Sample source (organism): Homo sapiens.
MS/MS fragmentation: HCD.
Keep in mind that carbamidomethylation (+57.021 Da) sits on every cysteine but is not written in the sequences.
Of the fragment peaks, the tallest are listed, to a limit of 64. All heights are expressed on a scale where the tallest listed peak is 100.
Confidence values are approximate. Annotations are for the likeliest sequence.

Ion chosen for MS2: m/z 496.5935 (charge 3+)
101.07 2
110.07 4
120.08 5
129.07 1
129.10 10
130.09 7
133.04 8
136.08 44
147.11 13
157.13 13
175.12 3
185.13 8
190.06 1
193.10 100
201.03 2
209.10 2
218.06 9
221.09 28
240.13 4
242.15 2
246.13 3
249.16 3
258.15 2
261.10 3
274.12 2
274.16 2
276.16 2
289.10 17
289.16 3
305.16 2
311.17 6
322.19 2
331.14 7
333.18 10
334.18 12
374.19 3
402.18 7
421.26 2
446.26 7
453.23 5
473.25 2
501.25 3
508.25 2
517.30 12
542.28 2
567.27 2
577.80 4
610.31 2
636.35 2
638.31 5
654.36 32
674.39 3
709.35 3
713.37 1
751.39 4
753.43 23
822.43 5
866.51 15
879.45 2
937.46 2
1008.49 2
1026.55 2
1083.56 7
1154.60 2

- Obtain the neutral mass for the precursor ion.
  The expression (m/z − 1.00728) × 3 evaluates to 1486.759 Da.

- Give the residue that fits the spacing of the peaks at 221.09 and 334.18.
  Observed difference: 113.09. Matching residue: leucine or isoleucine (L/I). Residue mass: 113.08.

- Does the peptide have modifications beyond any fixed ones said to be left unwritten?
  No, none.

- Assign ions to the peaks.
  193.10  a2+
136.08  immonium Y
654.36  y6+
221.09  b2+
753.43  y7+
289.10  internal AGC
866.51  y8+
157.13  internal LA-CO
147.11  y1+
517.30  y5+
334.18  b3+
333.18  y3+
129.10  y1-H2O+
218.06  internal GC
185.13  internal LA
133.04  immonium C(cam)
1083.56  y10+
331.14  internal GCL
130.09  y1-NH3+
402.18  internal LAGC
446.26  y4+
110.07  immonium H
577.80  y11++
246.13  internal CL-CO
1026.55  y9+
1154.60  y11+
542.28  y10++
242.15  internal LAG
421.26  internal LVHA
258.15  y2-H2O+
276.16  y2+
322.19  internal HAL
209.10  internal HA
101.07  internal AG-CO
274.12  internal CL
636.35  y6-H2O+
190.06  internal GC-CO
129.07  internal AG

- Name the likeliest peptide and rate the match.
  GYLAGCLVHALGEK (99%)

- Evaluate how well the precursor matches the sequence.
  Theoretical m/z = 496.5940, thus error = -1.0 ppm.

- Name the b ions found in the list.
  b2 and b3.

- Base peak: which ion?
  The ion observed at m/z 193.10 is a2+. It represents the first 2 residues (GY), charge 1+, minus CO.